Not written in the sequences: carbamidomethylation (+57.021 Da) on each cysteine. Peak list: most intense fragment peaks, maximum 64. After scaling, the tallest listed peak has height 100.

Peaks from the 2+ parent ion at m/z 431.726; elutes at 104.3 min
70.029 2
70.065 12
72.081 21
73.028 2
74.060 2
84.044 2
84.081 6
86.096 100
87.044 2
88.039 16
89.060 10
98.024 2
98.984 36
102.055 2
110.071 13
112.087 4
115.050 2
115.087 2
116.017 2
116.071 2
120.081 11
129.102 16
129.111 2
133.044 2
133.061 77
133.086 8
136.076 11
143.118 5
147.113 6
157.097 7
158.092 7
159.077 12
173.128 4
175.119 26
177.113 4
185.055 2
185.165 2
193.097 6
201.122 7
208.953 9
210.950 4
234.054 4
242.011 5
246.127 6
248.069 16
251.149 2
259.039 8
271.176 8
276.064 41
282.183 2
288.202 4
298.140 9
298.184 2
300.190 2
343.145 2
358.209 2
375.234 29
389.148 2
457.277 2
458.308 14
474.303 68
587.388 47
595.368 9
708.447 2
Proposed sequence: DCIVSLR - 0.99
Monoisotopic mass: 861.4378 Da; Bond coverage: 5 of 6; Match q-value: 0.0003; Source protein: Valine--tRNA ligase (valS, P56000); Taxon: Helicobacter pylori; Observed mass: 861.437 Da; Residues the ladder does not order: D1-C2
Identified fragments: 72.081 is imm. V, 86.096 is imm. L/I, 88.039 is a1, 112.087 is imm. R-17, 133.044 is imm. C(cam), 158.092 is y1-17, 173.128 is int. SL-28, 175.119 is y1, 201.122 is int. SL, 248.069 is a2, 271.176 is y2-17, 276.064 is b2, 282.183 is int. IVS-18, 288.202 is y2, 300.190 is int. IVS, 358.209 is y3-17, 375.234 is y3, 389.148 is b3, 457.277 is y4-17, 474.303 is y4, 587.388 is y5

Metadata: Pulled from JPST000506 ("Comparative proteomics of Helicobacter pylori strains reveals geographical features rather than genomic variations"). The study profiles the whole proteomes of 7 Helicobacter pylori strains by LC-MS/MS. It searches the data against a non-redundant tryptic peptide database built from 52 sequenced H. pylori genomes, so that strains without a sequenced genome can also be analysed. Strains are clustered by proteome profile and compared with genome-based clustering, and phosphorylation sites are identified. The protease here was trypsin.